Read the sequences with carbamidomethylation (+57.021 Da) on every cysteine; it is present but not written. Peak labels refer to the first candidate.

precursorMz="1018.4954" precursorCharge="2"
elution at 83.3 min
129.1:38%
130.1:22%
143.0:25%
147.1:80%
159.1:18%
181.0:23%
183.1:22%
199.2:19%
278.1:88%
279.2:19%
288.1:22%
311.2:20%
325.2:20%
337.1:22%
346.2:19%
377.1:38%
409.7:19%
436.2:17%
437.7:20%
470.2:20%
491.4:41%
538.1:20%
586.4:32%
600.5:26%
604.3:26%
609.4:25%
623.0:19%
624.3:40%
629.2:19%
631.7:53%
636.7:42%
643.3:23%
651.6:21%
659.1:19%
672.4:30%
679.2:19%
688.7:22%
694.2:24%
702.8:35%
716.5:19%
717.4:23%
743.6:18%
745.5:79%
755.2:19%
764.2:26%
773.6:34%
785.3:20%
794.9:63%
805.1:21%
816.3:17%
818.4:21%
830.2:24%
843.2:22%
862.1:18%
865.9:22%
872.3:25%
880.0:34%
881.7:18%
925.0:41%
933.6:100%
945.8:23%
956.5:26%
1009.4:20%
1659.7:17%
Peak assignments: 147.1 is y1, 278.1 is y2, 377.1 is y3, 604.3 is y5, 764.2 is y6, 785.3 is y12(2+), 933.6 is y15(2+), 624.3 is b6, 636.7 is b11(2+), 773.6 is b13(2+), 1659.7 is b14, 880.0 is b15(2+), 129.1 is y1-H2O, 586.4 is y5-H2O, 143.0 is a2, 1009.4 is precursor-H2O(2+)
Interpretation: GLPTVRPCNNYCLNVMK
Confidence: 0.99
Close rivals: none
PTMs: only the fixed ones
Formula: C86H142N26O25S3
Error: -1.9 ppm
Explained intensity: 36%
Backbone bonds with an ion: 9 of 16
Source protein: Glypican-6 (Gpc6, Q9R087)
Protein's organism: Mus musculus
Order not fixed by the main ion series: G1-L2, P3-V5, P7-Y11

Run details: The origin of the sample is Mus musculus. Conditions of this sample: material: foetal testis; time: embryonic day 16.5; genotype: Spocd1 HA-tagged (Spocd1HA/+); treatment: benzonase; extract: anti-HA immunoprecipitation. Proteolysis was carried out with trypsin. Spectra were acquired by HCD fragmentation; the instrument was Orbitrap Fusion Lumos. The fragment scans are low resolution (about ±0.5 m/z).